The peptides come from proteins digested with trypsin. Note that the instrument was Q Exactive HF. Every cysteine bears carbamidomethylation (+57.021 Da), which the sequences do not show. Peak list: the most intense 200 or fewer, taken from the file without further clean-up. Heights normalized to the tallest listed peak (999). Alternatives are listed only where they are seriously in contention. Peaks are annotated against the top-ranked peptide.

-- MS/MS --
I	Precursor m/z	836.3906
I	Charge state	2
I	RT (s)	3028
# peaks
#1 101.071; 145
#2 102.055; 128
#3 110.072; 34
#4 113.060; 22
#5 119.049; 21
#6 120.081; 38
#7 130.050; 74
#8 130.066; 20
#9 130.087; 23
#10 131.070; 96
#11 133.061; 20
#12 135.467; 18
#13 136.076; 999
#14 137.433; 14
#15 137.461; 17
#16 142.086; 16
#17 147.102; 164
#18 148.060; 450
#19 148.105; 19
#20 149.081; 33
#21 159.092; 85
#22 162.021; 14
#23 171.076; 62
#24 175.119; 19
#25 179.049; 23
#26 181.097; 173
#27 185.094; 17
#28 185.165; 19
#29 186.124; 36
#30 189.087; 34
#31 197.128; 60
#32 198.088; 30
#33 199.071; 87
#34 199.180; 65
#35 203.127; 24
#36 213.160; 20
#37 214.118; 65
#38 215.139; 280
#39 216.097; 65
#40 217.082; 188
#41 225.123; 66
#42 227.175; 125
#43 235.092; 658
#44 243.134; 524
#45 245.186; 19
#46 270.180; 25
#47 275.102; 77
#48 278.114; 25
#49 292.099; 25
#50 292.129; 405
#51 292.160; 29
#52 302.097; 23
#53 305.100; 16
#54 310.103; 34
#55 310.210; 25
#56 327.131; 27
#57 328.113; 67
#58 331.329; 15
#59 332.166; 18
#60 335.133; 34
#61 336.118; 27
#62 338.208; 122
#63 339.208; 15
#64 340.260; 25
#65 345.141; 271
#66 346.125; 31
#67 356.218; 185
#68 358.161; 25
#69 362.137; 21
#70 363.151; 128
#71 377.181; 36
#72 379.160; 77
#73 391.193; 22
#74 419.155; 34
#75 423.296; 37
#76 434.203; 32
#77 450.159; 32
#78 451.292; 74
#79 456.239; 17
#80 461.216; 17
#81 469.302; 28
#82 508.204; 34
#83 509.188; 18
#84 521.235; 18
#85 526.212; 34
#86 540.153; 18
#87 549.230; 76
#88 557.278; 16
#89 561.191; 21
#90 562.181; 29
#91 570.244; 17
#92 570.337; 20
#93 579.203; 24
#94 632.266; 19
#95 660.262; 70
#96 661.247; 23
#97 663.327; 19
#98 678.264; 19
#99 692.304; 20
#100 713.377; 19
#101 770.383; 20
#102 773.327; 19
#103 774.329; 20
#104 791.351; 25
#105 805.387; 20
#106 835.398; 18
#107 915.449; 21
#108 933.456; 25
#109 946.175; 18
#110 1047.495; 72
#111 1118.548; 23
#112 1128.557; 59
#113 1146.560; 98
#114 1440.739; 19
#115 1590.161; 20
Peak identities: 136.08 is immonium Y, 235.09 is y2, 243.13 is b2, 148.06 is y1, 292.13 is internal YQ, 215.14 is a2, 345.14 is y3-18, 217.08 is y2-18, 356.22 is b3, 101.07 is immonium Q, 102.06 is a1, 363.15 is y3, 227.18 is internal LL, 338.21 is b3-18, 1146.56 is b10, 379.16 is internal YQS, 130.05 is y1-18, 451.29 is b4-18, 1047.50 is b9, 225.12 is b2-18, 216.10 is internal QS, 199.18 is internal LL-28, 214.12 is internal NV, 1128.56 is b10-18, 186.12 is internal NV-28, 377.18 is internal YNV, 526.21 is y4, 335.13 is internal GYN, 508.20 is y4-18, 434.20 is internal GYNV, 450.16 is internal DGYN, 346.13 is y3-17, 198.09 is internal QS-18, 469.30 is b4, 336.12 is internal DGY, 340.26 is internal LLL, 933.46 is b8, 278.11 is internal YN, 358.16 is internal LED, 302.10 is internal EDG, 915.45 is b8-18, 713.38 is b6, 509.19 is y4-17, 339.21 is b3-18+i
Peptide call: ELLLEDGYNVYQSE (secure)
Theoretical neutral mass: 1670.7675 Da
Precursor mass error: -0.5 ppm
Share of listed intensity explained: 72%
Cleavages seen: 10 of 13
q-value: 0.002
Specificity: one end was not made by the enzyme
Order not shown by the fragments: E1-L2, E5-D6, G7-Y8